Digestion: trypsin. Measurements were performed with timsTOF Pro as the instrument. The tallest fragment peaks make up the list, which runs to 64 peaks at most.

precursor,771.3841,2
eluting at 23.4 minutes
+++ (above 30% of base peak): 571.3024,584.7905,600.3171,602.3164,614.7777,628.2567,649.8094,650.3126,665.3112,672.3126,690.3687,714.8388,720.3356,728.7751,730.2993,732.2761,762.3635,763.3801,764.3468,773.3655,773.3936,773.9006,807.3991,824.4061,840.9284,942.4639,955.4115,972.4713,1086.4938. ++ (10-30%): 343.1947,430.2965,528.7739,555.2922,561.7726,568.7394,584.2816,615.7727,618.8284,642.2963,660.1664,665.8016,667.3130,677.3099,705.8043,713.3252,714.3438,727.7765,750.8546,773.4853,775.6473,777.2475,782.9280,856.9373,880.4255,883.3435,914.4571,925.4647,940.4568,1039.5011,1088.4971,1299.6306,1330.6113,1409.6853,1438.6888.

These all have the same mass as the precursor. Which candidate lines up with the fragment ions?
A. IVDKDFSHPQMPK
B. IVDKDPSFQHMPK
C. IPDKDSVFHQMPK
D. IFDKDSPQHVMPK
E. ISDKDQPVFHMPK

A, i.e. IVDKDFSHPQMPK.

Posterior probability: 99%
Interpreted peaks: internal-VDK at 343.1947, b5 at 571.3024, b10^2 at 584.2816, y5 at 600.3171, b11^2 at 649.8094, b11^2 iso1 at 650.3126, y11^2 at 665.3112, y12^2 at 714.8388, y6-NH3 at 720.3356, y7 at 824.4061, b8 at 942.4639, b9 at 1039.5011, y9 at 1086.4938